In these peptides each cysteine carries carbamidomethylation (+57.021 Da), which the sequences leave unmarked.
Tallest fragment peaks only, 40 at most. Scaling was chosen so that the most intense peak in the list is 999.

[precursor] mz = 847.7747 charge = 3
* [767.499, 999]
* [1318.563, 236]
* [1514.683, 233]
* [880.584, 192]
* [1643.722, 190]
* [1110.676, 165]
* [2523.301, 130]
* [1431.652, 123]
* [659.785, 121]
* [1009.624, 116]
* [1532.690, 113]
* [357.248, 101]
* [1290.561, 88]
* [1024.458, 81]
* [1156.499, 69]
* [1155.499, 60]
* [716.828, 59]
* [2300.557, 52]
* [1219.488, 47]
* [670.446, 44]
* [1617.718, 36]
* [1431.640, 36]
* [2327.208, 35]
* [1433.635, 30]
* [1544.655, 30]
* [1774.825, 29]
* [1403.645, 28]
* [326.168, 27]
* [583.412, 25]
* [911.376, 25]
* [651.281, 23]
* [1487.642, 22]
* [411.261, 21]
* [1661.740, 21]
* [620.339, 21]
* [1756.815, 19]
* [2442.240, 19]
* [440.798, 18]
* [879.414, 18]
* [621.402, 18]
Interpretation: VDTEDDHVLMYLTELPSLLPLK
Estimated confidence: high
Formula: C115H185N25O37S
Theoretical neutral mass: 2540.3084 Da
Matched intensity: 83%
Bonds covered: 13 of 21
Fragment matches:
* [767.499, 999] = y7
* [1318.563, 236] = b11
* [1514.683, 233] = b13-H2O
* [880.584, 192] = y8
* [1643.722, 190] = b14-H2O
* [1110.676, 165] = y10
* [2523.301, 130] = unknown
* [1431.652, 123] = unknown
* [659.785, 121] = b11(2+)
* [1009.624, 116] = y9
* [1532.690, 113] = b13
* [357.248, 101] = y3
* [1290.561, 88] = a11
* [1024.458, 81] = b9
* [1156.499, 69] = b10 isotope
* [1155.499, 60] = b10
* [716.828, 59] = unknown
* [2300.557, 52] = unknown
* [1219.488, 47] = unknown
* [670.446, 44] = y6
* [1617.718, 36] = unknown
* [1431.640, 36] = b12
* [2327.208, 35] = y20
* [1433.635, 30] = unknown
* [1544.655, 30] = unknown
* [1774.825, 29] = b15
* [1403.645, 28] = a12
* [326.168, 27] = unknown
* [583.412, 25] = y5
* [911.376, 25] = b8
* [651.281, 23] = unknown
* [1487.642, 22] = unknown
* [411.261, 21] = internal LPSL
* [1661.740, 21] = b14
* [620.339, 21] = unknown
* [1756.815, 19] = b15-H2O
* [2442.240, 19] = y21
* [440.798, 18] = y8(2+)
* [879.414, 18] = unknown
* [621.402, 18] = unknown

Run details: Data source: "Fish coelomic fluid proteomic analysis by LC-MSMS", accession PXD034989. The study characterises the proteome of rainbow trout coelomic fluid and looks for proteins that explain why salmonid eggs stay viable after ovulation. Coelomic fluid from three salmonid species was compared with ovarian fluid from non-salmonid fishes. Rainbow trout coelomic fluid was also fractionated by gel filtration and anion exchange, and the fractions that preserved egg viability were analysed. Protease: trypsin. The instrument used was timsTOF Pro.